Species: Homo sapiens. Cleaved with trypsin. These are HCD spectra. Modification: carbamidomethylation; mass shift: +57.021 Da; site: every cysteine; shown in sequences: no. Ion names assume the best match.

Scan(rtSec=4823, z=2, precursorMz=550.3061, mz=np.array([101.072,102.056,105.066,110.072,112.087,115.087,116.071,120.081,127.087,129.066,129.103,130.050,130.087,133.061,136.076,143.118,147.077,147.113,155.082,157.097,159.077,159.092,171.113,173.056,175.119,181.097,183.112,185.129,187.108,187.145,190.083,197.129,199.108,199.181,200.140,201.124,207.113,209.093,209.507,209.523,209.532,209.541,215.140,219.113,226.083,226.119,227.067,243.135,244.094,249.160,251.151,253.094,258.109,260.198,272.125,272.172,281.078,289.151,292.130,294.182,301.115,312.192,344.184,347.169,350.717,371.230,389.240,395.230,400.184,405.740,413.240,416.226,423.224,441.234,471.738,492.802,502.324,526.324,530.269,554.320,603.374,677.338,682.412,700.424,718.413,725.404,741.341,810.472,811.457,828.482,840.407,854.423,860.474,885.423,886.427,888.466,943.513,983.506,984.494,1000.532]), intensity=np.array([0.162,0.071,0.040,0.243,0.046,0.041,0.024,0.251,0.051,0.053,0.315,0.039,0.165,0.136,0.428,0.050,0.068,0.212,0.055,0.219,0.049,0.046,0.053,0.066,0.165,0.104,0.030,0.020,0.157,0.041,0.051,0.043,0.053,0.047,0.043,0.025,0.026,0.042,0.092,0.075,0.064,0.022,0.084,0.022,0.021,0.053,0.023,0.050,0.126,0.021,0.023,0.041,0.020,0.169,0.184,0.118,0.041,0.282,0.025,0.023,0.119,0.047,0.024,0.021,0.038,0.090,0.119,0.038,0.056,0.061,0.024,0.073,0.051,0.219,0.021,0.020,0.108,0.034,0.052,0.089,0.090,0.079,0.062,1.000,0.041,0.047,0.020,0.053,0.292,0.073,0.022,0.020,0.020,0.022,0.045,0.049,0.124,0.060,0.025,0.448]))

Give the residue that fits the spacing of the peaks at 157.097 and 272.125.
Gap 115.028: aspartate (D), residue mass 115.027.

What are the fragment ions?
147.113: y1; 260.198: y2; 389.240: y3; 502.324: y4; 603.374: y5; 700.424: y6; 350.717: y6++; 828.482: y7; 943.513: y8; 1000.532: y9; 157.097: b2; 272.125: b3; 400.184: b4; 840.407: b8; 130.087: y1-NH3; 371.230: y3-H2O; 682.412: y6-H2O; 810.472: y7-H2O; 811.457: y7-NH3; 405.740: y7-H2O++; 983.506: y9-NH3; 129.103: a2; 171.113: int. PT-CO; 173.056: int. GD; 181.097: int. PT-H2O; 187.145: int. TL-CO; 197.129: int. TL-H2O; 199.108: int. PT; 215.140: int. TL; 226.119: int. QP; 243.135: int. LQ[Deamidated]; 244.094: int. DQ; 294.182: int. PTL-H2O; 301.115: int. GDQ; 312.192: int. PTL; 344.184: int. TLQ[Deamidated]; 441.234: int. PTLQ[Deamidated]; 554.320: int. PTLQ[Deamidated]L; 101.072: imm Q

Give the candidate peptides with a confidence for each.
#1 VGDQPTLQ[Deamidated]LK (0.99)

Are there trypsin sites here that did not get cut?
Missed sites: 0.